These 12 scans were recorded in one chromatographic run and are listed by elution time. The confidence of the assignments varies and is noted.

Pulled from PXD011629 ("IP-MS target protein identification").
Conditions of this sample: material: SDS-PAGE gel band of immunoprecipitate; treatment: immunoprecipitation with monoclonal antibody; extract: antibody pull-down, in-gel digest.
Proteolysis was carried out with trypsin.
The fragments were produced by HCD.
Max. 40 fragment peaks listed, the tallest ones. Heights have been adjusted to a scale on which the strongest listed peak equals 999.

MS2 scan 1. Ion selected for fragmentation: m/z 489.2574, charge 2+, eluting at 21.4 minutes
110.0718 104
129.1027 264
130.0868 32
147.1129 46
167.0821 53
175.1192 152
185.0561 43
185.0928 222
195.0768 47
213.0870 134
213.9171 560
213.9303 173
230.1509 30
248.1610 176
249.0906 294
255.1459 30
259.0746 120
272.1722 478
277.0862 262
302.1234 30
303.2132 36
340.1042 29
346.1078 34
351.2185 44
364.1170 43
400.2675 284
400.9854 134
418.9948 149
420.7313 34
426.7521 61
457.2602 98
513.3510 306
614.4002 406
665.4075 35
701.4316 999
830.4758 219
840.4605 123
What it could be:
1. M(+15.99)ESTIKPR | 0.99
Modifications: oxidation on M1 | Calculated mass: 976.5012 Da | Explained intensity: 62% | Protein: MICOS complex subunit MIC25 (CHCHD6, Q9BRQ6) | Organism: Homo sapiens | Observed mass: 976.500 Da
Assignments:
  175.12 y1
  213.09 b2-CH4SO
  249.09 a2
  255.15 y2-NH3
  259.07 b2-H2O
  272.17 y2
  277.09 b2
  346.11 b3-H2O
  351.22 y6^2+
  364.12 b3
  400.27 y3
  457.26 precursor-CH4SO^2+
  513.35 y4
  614.40 y5
  701.43 y6
  830.48 y7

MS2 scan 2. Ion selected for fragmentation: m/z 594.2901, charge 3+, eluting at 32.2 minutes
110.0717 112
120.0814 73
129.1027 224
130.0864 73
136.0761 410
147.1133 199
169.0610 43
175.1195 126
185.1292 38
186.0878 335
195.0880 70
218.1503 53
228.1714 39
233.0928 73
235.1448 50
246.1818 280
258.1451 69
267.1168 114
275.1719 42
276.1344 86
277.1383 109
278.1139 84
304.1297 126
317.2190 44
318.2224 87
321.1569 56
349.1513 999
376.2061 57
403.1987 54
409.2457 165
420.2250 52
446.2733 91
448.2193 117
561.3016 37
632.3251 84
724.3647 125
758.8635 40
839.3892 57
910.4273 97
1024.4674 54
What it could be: no peptide assigned
Observed mass: 1779.848 Da
Several fragments fit a peptide of similar m/z: YNADYDLSAR, 2+, precursor 594.27. Ions: y1 175.12, b2 278.11, b3 349.15, y4 446.27, y5 561.30, y6 724.36, y7 839.39, y8 910.43, y9 1024.47

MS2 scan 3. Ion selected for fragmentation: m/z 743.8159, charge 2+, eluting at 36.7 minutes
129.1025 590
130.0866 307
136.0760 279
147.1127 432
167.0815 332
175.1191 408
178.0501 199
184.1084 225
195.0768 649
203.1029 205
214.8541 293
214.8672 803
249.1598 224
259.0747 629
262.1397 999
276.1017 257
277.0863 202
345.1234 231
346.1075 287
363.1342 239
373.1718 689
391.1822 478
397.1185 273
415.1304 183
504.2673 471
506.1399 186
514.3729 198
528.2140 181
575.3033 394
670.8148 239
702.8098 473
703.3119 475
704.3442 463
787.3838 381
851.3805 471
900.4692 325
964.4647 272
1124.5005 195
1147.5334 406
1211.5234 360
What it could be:
1. QM(+15.99)SC(+57.02)LM(+15.99)EALEDK | 0.99
Modifications: oxidation on M2, carbamidomethylation on C4 and oxidation on M6 | Calculated mass: 1485.6150 Da | Explained intensity: 62% | Protein: Golgi apparatus protein 1 (GLG1, Q92896) | Organism: Homo sapiens | Observed mass: 1485.617 Da
Assignments:
  129.10 y1-H2O
  130.09 y1-NH3
  147.11 y1
  259.07 b2-NH3
  262.14 y2
  276.10 b2
  277.09 internal-M(+15.99)E
  345.12 b3-H2O
  346.11 b3-NH3
  363.13 b3
  373.17 y3-H2O
  391.18 y3
  504.27 y4
  506.14 b4-NH3
  575.30 y5
  704.34 y6
  787.38 y7-CH4SO
  851.38 y7
  900.47 y8-CH4SO
  964.46 y8
  1124.50 y9
  1147.53 y10-CH4SO
  1211.52 y10

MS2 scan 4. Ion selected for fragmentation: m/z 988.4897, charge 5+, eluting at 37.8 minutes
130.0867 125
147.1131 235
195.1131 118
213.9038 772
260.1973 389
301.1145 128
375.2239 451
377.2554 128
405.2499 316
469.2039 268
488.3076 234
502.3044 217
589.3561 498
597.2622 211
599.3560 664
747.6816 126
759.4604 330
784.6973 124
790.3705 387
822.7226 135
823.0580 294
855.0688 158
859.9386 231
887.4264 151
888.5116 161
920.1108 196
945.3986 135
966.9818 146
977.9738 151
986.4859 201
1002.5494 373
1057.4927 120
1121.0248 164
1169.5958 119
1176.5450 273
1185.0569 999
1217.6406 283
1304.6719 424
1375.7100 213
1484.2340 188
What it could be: unassigned
Observed mass: 4937.412 Da

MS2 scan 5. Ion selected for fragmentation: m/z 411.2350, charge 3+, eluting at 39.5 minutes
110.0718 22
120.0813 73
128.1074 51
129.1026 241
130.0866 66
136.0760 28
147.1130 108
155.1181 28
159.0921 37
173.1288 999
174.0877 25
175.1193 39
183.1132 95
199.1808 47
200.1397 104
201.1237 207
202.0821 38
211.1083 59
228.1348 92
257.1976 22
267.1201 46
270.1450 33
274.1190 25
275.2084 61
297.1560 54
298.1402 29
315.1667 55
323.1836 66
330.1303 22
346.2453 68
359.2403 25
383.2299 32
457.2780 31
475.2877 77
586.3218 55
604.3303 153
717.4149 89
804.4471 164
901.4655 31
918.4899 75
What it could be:
1. QTLTAAEVSALK | 0.70
2. ISLSELTEALR | 0.10
Observed mass: 1230.683 Da
Assignments for the first candidate:
  129.10 y1-H2O
  130.09 y1-NH3
  147.11 y1
  201.12 y4-NH3^2+
  586.32 b6
  717.41 y7
  901.47 b9

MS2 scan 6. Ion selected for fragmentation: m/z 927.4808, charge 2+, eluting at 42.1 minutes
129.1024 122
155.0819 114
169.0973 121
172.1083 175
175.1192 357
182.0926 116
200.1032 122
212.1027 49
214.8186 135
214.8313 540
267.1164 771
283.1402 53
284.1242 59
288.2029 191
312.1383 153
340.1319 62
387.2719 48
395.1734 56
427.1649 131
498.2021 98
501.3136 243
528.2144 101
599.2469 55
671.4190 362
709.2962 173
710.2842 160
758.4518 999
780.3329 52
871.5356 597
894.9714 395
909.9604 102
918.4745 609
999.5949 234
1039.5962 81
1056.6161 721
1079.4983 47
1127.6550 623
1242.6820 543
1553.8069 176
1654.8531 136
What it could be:
1. DC(+57.02)ERDLLPPSGLNVLR | 0.90
Modifications: carbamidomethylation on C2 | Calculated mass: 1852.9465 Da | Explained intensity: 28% | Protein: Sushi, nidogen and EGF-like domain-containing protein 1 isoform X1 (sned1, A0ACD6B5H9) | Organism: Danio rerio | Observed mass: 1852.947 Da
Assignments:
  175.12 y1
  288.20 y2
  387.27 y3
  501.31 y4
  671.42 y6
  758.45 y7
  918.47 precursor-H2O^2+

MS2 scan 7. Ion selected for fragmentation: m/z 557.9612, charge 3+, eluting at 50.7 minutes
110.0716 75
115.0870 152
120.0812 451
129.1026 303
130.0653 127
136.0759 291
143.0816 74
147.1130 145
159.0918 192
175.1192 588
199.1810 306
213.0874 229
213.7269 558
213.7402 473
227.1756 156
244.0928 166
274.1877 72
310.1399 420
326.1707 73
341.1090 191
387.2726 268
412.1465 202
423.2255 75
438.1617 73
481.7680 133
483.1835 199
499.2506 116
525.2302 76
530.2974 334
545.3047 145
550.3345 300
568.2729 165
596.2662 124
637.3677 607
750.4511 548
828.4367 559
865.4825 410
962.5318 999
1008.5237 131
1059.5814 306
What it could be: unassigned
Observed mass: 1670.862 Da

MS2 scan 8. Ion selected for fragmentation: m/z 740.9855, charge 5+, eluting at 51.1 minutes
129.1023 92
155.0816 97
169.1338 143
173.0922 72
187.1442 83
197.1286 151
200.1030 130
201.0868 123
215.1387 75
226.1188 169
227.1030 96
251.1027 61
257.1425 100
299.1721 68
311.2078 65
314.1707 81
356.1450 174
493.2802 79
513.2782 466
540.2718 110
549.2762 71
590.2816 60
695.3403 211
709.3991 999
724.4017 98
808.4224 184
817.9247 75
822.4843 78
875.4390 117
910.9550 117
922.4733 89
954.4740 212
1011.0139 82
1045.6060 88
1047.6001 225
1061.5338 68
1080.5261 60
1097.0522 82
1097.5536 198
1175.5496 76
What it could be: unassigned
Observed mass: 3699.891 Da

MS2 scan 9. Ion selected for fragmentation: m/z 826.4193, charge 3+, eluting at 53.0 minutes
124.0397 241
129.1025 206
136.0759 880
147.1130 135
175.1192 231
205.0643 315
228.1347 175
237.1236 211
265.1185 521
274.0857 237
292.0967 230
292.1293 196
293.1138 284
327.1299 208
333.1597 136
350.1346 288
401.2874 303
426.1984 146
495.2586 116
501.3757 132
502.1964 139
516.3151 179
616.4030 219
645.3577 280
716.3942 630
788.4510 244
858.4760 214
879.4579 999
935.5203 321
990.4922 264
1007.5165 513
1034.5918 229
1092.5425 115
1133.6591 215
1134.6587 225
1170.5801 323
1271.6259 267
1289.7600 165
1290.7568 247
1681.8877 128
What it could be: unknown
Observed mass: 2476.236 Da

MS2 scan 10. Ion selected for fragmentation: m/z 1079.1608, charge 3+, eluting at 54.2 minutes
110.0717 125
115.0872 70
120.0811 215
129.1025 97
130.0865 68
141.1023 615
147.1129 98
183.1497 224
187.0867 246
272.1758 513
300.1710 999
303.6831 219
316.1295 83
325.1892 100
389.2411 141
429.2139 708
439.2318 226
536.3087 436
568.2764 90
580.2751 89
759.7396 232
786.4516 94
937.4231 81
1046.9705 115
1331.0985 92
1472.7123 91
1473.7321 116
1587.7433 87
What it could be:
1. LWEFPINNEAGFDDDGSEFHEHIFLEK | 0.90
Modifications: none | Calculated mass: 3234.4571 Da | Explained intensity: 68% | Protein: Small ribosomal subunit protein mS31 (MRPS31, Q92665) | Organism: Homo sapiens | Observed mass: 3234.461 Da
Assignments:
  110.07 H immonium
  120.08 F immonium
  129.10 y1-H2O
  130.09 y1-NH3
  147.11 y1
  272.18 a2
  300.17 b2
  316.13 internal-WE
  325.19 internal-PIN
  389.24 y3
  429.21 b3
  439.23 internal-PINN
  536.31 y4
  568.28 internal-PINNE
  786.45 y6
  1046.97 y18^2+
  1472.71 y12
  1587.74 y13

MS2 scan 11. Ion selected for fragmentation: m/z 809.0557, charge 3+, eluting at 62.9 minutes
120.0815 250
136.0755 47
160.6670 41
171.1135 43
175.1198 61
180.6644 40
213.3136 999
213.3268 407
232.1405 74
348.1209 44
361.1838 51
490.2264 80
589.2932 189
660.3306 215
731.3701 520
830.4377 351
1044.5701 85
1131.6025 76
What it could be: no confident match
Observed mass: 2424.145 Da

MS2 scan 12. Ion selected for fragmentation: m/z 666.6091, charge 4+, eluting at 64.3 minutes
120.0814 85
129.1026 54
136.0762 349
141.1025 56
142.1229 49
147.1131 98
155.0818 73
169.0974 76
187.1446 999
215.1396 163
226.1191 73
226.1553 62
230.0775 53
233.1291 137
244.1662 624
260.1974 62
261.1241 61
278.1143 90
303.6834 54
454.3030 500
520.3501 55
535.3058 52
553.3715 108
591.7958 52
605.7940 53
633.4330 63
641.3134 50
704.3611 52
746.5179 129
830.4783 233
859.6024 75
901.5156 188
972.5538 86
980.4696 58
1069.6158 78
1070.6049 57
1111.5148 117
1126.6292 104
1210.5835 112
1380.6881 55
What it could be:
1. TIPYSDKLFEMVLGPAAYNVPLPK | 0.90
Modifications: none | Calculated mass: 2662.4080 Da | Explained intensity: 80% | Protein: MICOS complex subunit MIC60 (IMMT, Q16891) | Organism: Homo sapiens | Observed mass: 2662.407 Da
Assignments:
  120.08 F immonium
  129.10 y1-H2O
  136.08 Y immonium
  141.10 internal-PA-CO
  147.11 y1
  155.08 internal-GP
  169.10 internal-PA
  187.14 a2
  215.14 b2
  226.12 internal-GPA
  226.16 y2-H2O
  233.13 internal-PY-CO
  244.17 y2
  261.12 internal-PY
  278.11 internal-YN
  454.30 y4
  535.31 y10^2+
  553.37 y5
  704.36 internal-PYSDKL
  830.48 y7
  901.52 y8
  972.55 y9
  1069.62 y10
  1126.63 y11